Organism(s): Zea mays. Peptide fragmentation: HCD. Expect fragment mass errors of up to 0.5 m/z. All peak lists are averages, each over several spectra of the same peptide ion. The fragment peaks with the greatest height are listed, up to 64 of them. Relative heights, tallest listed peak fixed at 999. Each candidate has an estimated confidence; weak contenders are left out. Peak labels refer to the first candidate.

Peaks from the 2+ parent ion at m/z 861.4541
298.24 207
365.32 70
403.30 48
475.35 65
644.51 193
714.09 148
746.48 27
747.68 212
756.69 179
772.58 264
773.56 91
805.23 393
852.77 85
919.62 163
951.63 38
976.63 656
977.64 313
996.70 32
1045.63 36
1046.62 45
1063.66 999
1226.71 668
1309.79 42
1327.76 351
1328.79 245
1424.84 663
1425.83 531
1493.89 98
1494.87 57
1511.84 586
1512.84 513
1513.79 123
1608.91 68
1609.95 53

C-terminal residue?
Arginine (R).

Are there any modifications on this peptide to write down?
No.

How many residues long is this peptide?
A total of 15 residues.

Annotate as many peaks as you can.
y9 (1063.66); y10 (1226.71); y12 (1424.84); y8 (976.63); y13 (1511.84); y12 isotope (1425.83); y13 isotope (1512.84); y14^2 (805.23); y11 (1327.76); y8 isotope (977.64); y6 (772.58); y11 isotope (1328.79); y13-H2O^2 (747.68); b3 (298.24); y5 (644.51); y13^2 (756.69); y7 (919.62); y13-H2O (1493.89); y6 isotope (773.56); prec-H2O^2 (852.77); y14 (1608.91); y14 isotope (1609.95); y9-NH3 (1046.62); y11-H2O (1309.79); y9-H2O (1045.63); b7 (746.48)

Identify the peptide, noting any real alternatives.
* IPSPTYSGFQVAWLR - 99%

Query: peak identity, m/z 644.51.
Assignment for m/z 644.51: y5, i.e. the last 5 residues (VAWLR), charge 1+.